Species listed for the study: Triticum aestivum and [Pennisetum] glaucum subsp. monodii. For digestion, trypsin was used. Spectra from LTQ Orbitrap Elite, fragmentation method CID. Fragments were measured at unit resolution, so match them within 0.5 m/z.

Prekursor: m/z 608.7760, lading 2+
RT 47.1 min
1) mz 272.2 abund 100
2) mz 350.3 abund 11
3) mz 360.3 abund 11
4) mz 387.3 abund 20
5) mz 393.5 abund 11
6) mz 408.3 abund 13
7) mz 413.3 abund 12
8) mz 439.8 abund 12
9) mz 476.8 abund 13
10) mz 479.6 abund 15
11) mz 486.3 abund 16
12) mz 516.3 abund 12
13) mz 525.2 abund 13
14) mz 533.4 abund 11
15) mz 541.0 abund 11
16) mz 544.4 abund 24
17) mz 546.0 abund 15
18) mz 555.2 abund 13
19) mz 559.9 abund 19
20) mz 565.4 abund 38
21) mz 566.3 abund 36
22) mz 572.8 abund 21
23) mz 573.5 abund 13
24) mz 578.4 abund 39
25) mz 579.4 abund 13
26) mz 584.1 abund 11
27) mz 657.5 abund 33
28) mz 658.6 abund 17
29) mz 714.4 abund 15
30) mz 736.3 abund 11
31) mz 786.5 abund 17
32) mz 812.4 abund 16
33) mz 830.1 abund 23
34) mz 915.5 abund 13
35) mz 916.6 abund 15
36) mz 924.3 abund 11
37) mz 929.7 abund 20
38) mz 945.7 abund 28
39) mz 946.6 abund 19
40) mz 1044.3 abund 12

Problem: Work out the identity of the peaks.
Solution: 272.2 = y2 | 387.3 = y3 | 413.3 = b4-18 | 486.3 = y4 | 573.5 = y10^2 | 657.5 = y6 | 658.6 = y6 iso1 | 714.4 = b7-17 | 786.5 = y7 | 812.4 = b8-18 | 915.5 = y8 | 1044.3 = y9

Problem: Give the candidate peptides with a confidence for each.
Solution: ATEEEGNVDPR
Estimated probability: 0.99